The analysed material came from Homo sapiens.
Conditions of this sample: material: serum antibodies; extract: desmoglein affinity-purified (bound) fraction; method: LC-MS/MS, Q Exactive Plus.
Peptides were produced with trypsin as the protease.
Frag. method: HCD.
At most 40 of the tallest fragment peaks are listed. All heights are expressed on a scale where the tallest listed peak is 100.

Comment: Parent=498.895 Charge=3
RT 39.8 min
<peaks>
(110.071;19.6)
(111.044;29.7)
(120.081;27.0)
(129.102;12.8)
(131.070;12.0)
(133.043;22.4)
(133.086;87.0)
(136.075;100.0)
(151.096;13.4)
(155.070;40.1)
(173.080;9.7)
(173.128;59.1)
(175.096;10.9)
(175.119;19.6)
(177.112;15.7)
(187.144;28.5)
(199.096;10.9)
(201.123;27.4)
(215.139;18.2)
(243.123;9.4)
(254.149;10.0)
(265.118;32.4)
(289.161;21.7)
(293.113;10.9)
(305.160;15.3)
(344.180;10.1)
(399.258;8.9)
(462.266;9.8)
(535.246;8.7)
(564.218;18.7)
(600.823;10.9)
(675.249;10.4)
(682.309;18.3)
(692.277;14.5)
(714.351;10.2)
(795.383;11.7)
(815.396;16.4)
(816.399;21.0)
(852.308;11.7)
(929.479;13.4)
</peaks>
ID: SLTLEVC[Carbamidomethyl]QC[Carbamidomethyl]DNR
Match probability: 0.99
Chemical formula: C58H99N19O23S2; Backbone bonds with an ion: 6 of 11; Protein: Desmoglein-3 (DSG3, P32926); Location: 581-592; Organism: Homo sapiens; Precursor neutral mass: 1493.663 Da; Order not shown by the fragments: S1-L2, T3-V6, C9-D10
Ion assignments:
* 133.043 = Imm-C(cam)
* 173.128 = a2
* 175.119 = y1
* 201.123 = b2
* 289.161 = y2
* 344.180 = int(TLE)
* 564.218 = y4
* 675.249 = y5-NH3
* 692.277 = y5
* 852.308 = y6